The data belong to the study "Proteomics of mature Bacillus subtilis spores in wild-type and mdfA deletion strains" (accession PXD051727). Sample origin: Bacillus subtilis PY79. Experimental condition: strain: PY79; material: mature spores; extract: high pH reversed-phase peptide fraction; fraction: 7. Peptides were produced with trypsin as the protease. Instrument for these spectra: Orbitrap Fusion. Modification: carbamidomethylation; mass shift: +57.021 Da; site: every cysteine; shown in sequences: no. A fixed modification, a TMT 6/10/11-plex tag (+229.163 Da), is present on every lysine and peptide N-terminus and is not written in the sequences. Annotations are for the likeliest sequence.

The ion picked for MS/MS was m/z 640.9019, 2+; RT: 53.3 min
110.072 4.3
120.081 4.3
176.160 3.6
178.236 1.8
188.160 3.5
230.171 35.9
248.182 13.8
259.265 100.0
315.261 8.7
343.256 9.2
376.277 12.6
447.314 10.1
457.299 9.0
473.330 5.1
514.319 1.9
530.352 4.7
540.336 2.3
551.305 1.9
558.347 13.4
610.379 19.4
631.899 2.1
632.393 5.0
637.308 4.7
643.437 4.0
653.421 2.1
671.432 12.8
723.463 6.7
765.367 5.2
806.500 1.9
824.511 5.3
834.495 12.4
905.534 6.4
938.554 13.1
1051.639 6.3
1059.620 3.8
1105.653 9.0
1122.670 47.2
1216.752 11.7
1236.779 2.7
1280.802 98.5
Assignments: 376.277: y1, 447.314: y2, 610.379: y3, 723.463: y4, 824.511: y5, 938.554: y6, 343.256: b1, 457.299: b2, 558.347: b3, 671.432: b4, 834.495: b5, 905.534: b6, 806.500: y5-H2O, 540.336: b3-H2O, 653.421: b4-H2O, 315.261: a1, 530.352: a3, 643.437: a4, 631.899: prec-H2O^2, 632.393: prec-NH3^2, 1280.802: prec, 230.171: cleaved tag
Top hit: LNTIYAK (99%)
Precursor mass error: -1.0 ppm; Share of listed intensity explained: 56%; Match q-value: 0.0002; Protein: Aspartate aminotransferase (aspB, P53001); Location: 300-306; Organism: Bacillus subtilis; Stretches of unproven order: none